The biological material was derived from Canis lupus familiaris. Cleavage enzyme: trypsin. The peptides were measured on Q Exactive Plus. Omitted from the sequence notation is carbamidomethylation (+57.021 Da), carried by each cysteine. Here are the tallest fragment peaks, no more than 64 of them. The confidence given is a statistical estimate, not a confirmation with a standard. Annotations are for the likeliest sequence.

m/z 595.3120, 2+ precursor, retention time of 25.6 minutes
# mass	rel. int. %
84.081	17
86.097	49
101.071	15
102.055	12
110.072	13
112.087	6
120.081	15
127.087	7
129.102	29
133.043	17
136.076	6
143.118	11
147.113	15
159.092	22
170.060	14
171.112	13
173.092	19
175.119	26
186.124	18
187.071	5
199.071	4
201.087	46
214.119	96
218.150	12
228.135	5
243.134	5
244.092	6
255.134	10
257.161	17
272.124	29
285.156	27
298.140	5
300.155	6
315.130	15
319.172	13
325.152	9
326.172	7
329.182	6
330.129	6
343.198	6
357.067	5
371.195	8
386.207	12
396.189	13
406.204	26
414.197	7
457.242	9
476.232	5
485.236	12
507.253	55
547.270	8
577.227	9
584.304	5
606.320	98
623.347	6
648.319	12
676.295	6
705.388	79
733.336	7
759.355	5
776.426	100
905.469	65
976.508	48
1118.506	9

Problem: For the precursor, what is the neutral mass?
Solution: With 1.00728 as the proton mass, (m/z − 1.00728) × 2 = 1188.609 Da.

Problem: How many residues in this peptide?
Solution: It contains 13 residues.

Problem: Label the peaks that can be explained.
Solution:
ion	m/z
y1 +R	175.119
y3 +GS	319.172
y4 +S	406.204
y5 +T	507.253
y6 +V	606.320
y7 +V	705.388
y8 +A	776.426
y9 +E	905.469
y10 +A	976.508
b3 +GGV	214.119
b4 +A	285.156
b5 +E	414.197
b6 +A	485.236
b7 +V	584.304
b5-H2O	396.189
a3	186.124
a4	257.161
a5	386.207
a6	457.242
internal VA-CO	143.118
internal VA	171.112
internal AE-CO	173.092
internal AE	201.087
internal GVA	228.135
internal AEA	272.124
internal VAE	300.155
internal VAEA	371.195
imm(E)	102.055
imm(R-NH3)	112.087

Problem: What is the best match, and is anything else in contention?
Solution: GGVAEAVVTSGSR
Confidence: confident
Could also be: none

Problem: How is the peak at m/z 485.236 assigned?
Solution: The signal at m/z 485.236 corresponds to b6, namely the first 6 residues (GGVAEA), charge 1+.

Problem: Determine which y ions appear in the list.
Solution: y1, y3, y4, y5, y6, y7, y8, y9 and y10.

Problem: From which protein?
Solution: Complement factor D (CFD, A0A8C0S7R6), residues 377 to 389.